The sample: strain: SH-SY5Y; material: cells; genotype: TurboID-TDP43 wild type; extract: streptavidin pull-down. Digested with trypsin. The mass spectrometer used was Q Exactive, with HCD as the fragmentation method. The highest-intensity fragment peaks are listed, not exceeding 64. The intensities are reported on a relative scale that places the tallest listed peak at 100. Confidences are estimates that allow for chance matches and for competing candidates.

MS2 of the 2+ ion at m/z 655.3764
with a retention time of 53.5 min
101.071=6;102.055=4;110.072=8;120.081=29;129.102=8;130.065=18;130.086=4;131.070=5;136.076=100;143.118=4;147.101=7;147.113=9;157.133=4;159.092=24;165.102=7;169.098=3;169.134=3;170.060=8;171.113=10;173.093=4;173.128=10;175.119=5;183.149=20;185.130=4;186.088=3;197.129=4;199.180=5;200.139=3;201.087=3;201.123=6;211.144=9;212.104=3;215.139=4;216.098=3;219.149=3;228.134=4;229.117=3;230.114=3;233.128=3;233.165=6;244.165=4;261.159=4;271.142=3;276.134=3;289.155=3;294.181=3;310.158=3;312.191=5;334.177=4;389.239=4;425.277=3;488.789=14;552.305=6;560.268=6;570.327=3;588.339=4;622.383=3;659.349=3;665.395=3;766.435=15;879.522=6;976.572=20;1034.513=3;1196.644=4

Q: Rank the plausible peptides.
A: IGYPITLYLEK
Confidence: high
Also possible: none

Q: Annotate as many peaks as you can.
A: y1 (147.113), y3 (389.239), y4 (552.305), y5 (665.395), y6 (766.435), y7 (879.522), y8 (976.572), y8^2+ (488.789), y9^2+ (570.327), y10 (1196.644), b2 (171.113), b3 (334.177), y1-H2O (129.102), y1-NH3 (130.086), a2 (143.118), int PI-CO (183.149), int IT-H2O (197.129), int PI (211.144), int IT (215.139), int PIT-H2O (294.181), int PIT (312.191), int PITL (425.277), int PITLY (588.339), E immonium (102.055), Y immonium (136.076)

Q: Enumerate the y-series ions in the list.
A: y1, y3, y4, y5, y6, y7, y8, y9 and y10.